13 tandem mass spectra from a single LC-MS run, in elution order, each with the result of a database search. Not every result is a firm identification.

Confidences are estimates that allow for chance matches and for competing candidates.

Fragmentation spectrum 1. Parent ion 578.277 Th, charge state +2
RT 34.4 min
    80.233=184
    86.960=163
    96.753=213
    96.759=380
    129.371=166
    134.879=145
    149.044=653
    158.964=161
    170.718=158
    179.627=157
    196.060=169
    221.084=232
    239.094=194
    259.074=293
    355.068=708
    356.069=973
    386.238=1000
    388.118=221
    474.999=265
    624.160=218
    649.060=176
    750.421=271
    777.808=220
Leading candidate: EM[Oxidation]EVQHPAAK
Match confidence: possible
Other contenders: none
Precursor neutral mass: 1154.539 Da
What each peak is: 259.074: b2-H2O | 386.238: y4 | 388.118: b3-H2O | 750.421: y7

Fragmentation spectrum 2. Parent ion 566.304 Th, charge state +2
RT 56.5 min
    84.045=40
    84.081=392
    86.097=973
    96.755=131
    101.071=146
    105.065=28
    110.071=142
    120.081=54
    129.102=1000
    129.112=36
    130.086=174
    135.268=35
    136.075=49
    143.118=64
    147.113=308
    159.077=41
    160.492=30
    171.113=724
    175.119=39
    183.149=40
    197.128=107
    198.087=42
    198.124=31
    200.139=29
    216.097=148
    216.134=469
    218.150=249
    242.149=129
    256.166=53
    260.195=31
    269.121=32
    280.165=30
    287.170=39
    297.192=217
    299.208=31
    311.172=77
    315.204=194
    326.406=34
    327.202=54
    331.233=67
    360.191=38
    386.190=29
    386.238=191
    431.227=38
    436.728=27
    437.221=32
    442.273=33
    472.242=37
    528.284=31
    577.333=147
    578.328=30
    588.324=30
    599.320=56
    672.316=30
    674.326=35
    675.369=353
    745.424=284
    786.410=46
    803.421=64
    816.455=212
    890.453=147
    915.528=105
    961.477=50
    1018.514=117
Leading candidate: LGASQSEQIAK
Match confidence: confident
Other contenders: none
PTMs: none; Molecular formula: C47H82N14O18; Theoretical neutral mass: 1130.5932 Da; Intensity explained: 62%; Precursor neutral mass: 1130.593 Da; Residues the ladder does not order: S6-Q8
What each peak is: 84.045: imm. E-H2O | 84.081: imm. K-NH3 | 86.097: imm. L/I | 101.071: imm. Q | 129.102: y1-H2O | 130.086: y1-NH3 | 143.118: a2 | 147.113: y1 | 159.077: int(AS) | 171.113: b2 | 198.087: int(SQ-H2O) | 200.139: y2-H2O | 216.097: int(SQ) | 218.150: y2 | 242.149: b3 | 311.172: b4-H2O | 331.233: y3 | 436.728: y8-H2O²⁺ | 437.221: y8-NH3²⁺ | 472.242: y9-H2O²⁺ | 675.369: y6 | 803.421: y7 | 890.453: y8 | 1018.514: y10
Probably mixed in: SKVAPAPYVAK/2 at m/z 565.83, with 216.134: b2 | 315.204: b3 | 386.238: b4 | 577.333: y5 | 745.424: y7 | 816.455: y8 | 915.528: y9

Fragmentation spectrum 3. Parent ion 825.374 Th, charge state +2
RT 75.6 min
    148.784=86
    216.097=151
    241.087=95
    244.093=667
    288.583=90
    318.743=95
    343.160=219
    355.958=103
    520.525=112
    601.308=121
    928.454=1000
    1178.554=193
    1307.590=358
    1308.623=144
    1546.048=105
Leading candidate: NEVESYPETNQSPR
Match confidence: probable
Other contenders: none
PTMs: none; Molecular formula: C68H104N20O28; Theoretical neutral mass: 1648.7329 Da; Intensity explained: 77%; Precursor neutral mass: 1648.733 Da; Residues the ladder does not order: N1-E2, S5-Y6, P7-T9, N10-R14
What each peak is: 216.097: a2 | 244.093: b2 | 343.160: b3 | 601.308: y5 | 928.454: y8 | 1178.554: y10 | 1307.590: y11

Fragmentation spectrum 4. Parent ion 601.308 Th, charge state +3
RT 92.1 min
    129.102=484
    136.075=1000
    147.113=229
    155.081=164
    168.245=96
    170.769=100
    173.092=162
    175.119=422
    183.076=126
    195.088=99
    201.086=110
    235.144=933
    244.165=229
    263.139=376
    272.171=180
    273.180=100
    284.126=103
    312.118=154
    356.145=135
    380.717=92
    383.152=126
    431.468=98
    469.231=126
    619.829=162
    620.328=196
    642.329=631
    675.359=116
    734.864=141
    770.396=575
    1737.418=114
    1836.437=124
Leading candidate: VYATEPEELKPQQNR
Match confidence: probable
Other contenders: none
PTMs: none; Molecular formula: C78H124N22O27; Theoretical neutral mass: 1800.9006 Da; Intensity explained: 65%; Precursor neutral mass: 1800.902 Da; Residues the ladder does not order: V1-Y2, T4-E5, P6-K10, P11-N14
What each peak is: 136.075: imm. Y | 155.081: int(AT-H2O) | 173.092: int(AT) | 175.119: y1 | 235.144: a2 | 263.139: b2 | 356.145: int(EPE) | 469.231: int(PEEL) | 619.829: y10²⁺ | 620.328: b11-H2O²⁺ | 642.329: y5 | 734.864: y12²⁺ | 770.396: y13²⁺

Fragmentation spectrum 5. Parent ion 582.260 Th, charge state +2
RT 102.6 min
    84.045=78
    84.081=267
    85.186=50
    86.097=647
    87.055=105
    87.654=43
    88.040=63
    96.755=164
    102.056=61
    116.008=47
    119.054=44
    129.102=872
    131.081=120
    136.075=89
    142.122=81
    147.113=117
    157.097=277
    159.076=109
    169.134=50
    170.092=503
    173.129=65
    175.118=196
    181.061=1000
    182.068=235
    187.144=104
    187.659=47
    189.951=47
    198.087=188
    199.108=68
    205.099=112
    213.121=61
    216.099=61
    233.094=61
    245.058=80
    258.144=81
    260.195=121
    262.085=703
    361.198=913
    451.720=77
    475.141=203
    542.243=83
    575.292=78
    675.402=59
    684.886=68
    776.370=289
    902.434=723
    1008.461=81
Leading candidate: TC[Carbamidomethyl]PNHNQHR
Match confidence: probable
Other contenders: none
PTMs: carbamidomethylation on C2; Molecular formula: C45H70N20O15S; Theoretical neutral mass: 1162.5050 Da; Intensity explained: 20%; Precursor neutral mass: 1162.505 Da; Residues the ladder does not order: T1-C2, P3-H8
What each peak is: 84.045: imm. Q-NH3 | 87.055: imm. N | 175.118: y1 | 262.085: b2 | 451.720: y7²⁺ | 902.434: y7

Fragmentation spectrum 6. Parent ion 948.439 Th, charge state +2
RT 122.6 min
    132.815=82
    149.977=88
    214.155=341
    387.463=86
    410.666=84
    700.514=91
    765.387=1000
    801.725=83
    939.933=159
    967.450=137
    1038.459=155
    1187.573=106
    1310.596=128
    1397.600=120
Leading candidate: QIEQSSNAASDPFTGTSR
Match confidence: possible
Other contenders: none
Precursor neutral mass: 1894.863 Da
What each peak is: 214.155: a2 | 765.387: y7 | 939.933: p-NH3²⁺ | 967.450: y9 | 1310.596: y13

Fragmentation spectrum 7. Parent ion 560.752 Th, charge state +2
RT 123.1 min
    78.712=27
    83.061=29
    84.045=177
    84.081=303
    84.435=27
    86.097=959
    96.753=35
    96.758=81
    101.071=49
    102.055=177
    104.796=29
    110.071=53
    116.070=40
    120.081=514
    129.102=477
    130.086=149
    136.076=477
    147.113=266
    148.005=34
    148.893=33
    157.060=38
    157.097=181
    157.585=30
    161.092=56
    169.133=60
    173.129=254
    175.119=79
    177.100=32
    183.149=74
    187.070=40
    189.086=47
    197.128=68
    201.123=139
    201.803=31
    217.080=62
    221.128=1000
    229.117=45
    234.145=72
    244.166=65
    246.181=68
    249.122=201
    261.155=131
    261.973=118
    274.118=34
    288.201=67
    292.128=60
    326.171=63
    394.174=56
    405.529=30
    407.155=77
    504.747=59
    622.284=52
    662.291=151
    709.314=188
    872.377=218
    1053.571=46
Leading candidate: TFYSLDC[Carbamidomethyl]SK
Match confidence: confident
Other contenders: none
PTMs: carbamidomethylation on C7; Molecular formula: C49H73N11O17S; Theoretical neutral mass: 1119.4907 Da; Intensity explained: 68%; Precursor neutral mass: 1119.489 Da; Residues the ladder does not order: T1-F2, L5-D6
What each peak is: 84.081: imm. K-NH3 | 86.097: imm. L/I | 120.081: imm. F | 129.102: y1-H2O | 130.086: y1-NH3 | 136.076: imm. Y | 147.113: y1 | 173.129: int(SL-CO) | 201.123: int(SL) | 221.128: a2 | 229.117: int(LD) | 234.145: y2 | 249.122: b2 | 394.174: y3 | 622.284: y5 | 709.314: y6 | 872.377: y7

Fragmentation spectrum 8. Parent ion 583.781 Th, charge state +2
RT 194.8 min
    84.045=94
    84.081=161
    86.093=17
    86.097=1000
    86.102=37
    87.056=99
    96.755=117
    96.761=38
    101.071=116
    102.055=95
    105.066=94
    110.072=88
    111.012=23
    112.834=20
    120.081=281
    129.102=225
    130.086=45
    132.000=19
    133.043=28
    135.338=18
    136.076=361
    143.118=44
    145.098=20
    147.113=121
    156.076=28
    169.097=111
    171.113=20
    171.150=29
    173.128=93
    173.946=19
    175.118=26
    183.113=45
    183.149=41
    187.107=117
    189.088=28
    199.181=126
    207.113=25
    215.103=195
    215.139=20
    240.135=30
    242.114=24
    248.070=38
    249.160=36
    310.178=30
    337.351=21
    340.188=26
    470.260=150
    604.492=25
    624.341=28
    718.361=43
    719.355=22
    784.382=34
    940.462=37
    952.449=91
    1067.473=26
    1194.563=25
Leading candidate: VDSFDDDLLK
Match confidence: probable
Other contenders: none
PTMs: none; Molecular formula: C51H79N11O20; Theoretical neutral mass: 1165.5503 Da; Intensity explained: 48%; Precursor neutral mass: 1165.547 Da; Residues the ladder does not order: S3-F4, D5-L9
What each peak is: 84.081: imm. K-NH3 | 86.097: imm. L/I | 120.081: imm. F | 129.102: y1-H2O | 130.086: y1-NH3 | 147.113: y1 | 187.107: a2 | 215.103: b2 | 718.361: y6 | 952.449: y8 | 1067.473: y9

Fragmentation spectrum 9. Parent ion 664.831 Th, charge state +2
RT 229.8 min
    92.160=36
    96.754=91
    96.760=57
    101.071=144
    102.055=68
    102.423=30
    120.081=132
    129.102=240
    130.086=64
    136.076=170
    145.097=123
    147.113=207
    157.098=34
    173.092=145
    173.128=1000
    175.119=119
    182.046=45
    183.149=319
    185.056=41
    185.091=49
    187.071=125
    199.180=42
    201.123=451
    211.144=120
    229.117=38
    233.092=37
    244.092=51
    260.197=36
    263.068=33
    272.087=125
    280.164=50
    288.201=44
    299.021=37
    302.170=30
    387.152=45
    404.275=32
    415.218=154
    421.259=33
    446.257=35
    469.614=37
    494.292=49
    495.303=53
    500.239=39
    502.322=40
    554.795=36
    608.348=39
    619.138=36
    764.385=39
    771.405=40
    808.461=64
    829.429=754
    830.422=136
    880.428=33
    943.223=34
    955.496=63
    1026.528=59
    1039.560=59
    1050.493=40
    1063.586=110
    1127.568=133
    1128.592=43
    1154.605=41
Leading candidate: DSSPIPDDLLEK
Match confidence: probable
Other contenders: none
PTMs: none; Molecular formula: C57H93N13O23; Theoretical neutral mass: 1327.6507 Da; Intensity explained: 28%; Precursor neutral mass: 1327.647 Da; Residues the ladder does not order: D1-S3, P6-D8, L9-E11
What each peak is: 102.055: imm. E | 129.102: y1-H2O | 130.086: y1-NH3 | 147.113: y1 | 185.056: b2-H2O | 272.087: b3-H2O | 387.152: b4 | 415.218: y7²⁺ | 500.239: b5 | 502.322: y4 | 554.795: y10-H2O²⁺ | 829.429: y7 | 1039.560: y9

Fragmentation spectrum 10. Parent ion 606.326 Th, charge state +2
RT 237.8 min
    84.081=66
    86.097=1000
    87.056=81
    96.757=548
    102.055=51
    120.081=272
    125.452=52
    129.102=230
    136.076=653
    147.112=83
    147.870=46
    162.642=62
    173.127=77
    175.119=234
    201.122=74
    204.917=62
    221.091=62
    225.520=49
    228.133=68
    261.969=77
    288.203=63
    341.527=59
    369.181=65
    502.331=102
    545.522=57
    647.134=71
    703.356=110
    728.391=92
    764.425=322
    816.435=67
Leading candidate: YGNIDFTIIR
Match confidence: confident
Other contenders: none
PTMs: none; Molecular formula: C56H86N14O16; Theoretical neutral mass: 1210.6346 Da; Intensity explained: 59%; Precursor neutral mass: 1210.637 Da; Residues the ladder does not order: Y1-G2, N3-I4, D5-F6, T7-I8
What each peak is: 86.097: imm. L/I | 87.056: imm. N | 120.081: imm. F | 136.076: imm. Y | 175.119: y1 | 221.091: b2 | 228.133: int(NI) | 288.203: y2 | 502.331: y4 | 764.425: y6

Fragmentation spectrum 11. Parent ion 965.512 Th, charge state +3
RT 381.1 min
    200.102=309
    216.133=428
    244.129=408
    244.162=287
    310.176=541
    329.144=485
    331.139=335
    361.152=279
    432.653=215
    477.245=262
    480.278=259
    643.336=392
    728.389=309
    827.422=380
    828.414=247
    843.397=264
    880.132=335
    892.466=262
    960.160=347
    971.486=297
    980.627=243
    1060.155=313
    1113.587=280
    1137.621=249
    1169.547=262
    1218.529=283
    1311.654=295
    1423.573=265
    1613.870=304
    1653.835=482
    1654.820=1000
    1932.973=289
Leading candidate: SAVDKINNLASKPSNEDLLEIYGLYK
Match confidence: possible
Other contenders: none
Precursor neutral mass: 2893.514 Da
What each peak is: 310.176: y2 | 480.278: y4 | 643.336: y5 | 728.389: b7 | 827.422: y14²⁺ | 1113.587: b11 | 1653.835: y14

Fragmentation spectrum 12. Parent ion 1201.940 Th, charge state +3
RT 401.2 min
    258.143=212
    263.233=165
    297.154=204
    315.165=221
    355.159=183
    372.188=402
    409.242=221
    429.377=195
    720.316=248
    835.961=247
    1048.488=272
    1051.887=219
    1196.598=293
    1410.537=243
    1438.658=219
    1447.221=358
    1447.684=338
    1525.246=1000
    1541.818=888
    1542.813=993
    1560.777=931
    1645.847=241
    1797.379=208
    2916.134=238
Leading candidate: NSLGLAGVMTDNNKDQFEKPLVIAFYDVDYVK
Match confidence: possible
Other contenders: none
Precursor neutral mass: 3602.798 Da
What each peak is: 258.143: int(SLG) | 297.154: b3-H2O | 315.165: b3 | 355.159: b4-NH3 | 372.188: b4 | 409.242: y3 | 1048.488: y8 | 1541.818: y13 | 1542.813: y13 13C

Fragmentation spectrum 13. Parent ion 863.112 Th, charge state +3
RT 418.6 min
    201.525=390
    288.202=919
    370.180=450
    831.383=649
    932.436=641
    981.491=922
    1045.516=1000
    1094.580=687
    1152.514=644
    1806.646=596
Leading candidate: EM[Oxidation]LIHLIDLLVEGYTNNDAEIR
Match confidence: probable
Other contenders: none
PTMs: oxidation on M2; Molecular formula: C113H183N29O38S; Theoretical neutral mass: 2586.3000 Da; Intensity explained: 65%; Precursor neutral mass: 2586.314 Da; Residues the ladder does not order: E1-D8, L10-E12, G13-Y14, N16-E20, I21-R22
What each peak is: 288.202: y2 | 831.383: y7 | 932.436: y8 | 981.491: b8 | 1094.580: b9 | 1152.514: y10

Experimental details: The sample comes from Trichoplax sp. H2. Conditions of this sample: material: whole animals. Digestion: trypsin. How were the spectra acquired? On Q Exactive, using HCD.